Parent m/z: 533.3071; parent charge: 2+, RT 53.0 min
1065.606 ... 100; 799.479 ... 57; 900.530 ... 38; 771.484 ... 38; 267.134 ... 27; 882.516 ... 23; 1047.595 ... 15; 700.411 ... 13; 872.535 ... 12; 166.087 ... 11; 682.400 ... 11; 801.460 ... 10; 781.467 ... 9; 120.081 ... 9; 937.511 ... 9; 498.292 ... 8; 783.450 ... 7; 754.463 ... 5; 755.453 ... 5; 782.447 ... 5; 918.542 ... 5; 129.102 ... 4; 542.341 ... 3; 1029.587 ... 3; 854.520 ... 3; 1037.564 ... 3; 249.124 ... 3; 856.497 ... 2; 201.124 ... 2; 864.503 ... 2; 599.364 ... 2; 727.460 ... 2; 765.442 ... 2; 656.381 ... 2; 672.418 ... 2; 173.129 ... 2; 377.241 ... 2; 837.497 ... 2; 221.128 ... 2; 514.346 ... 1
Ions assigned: 166.087 [y1 +F]; 267.134 [y2 +T]; 937.511 [y9]; 542.341 [b5]; 599.364 [b6 +G]; 700.411 [b7 +T]; 799.479 [b8 +V]; 900.530 [b9 +T]; 249.124 [y2-H2O]; 682.400 [b7-H2O]; 781.467 [b8-H2O]; 782.447 [b8-NH3]; 882.516 [b9-H2O]; 514.346 [a5]; 672.418 [a7]; 771.484 [a8]; 872.535 [a9]; 1065.606 [precursor]; 173.129 [TV-CO internal]; 201.124 [TV internal]; 120.081 [imm(F)]
Peptide call: KSRGIGTVTF (prob. 0.99)
PTMs: none
Elemental formula: C47H80N14O14
Monoisotopic mass: 1064.5978 Da
Share of listed intensity explained: 82%
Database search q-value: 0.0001
Source protein: Heterogeneous nuclear ribonucleoprotein M (HNRNPM, P52272)
Residues: 242-251
Observed mass: 1064.600 Da

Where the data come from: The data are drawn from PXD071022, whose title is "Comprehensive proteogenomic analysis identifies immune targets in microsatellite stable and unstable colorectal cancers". Organism: Homo sapiens. Sample preparation did not include digestion with a protease. Acquisition was done on Orbitrap Ascend.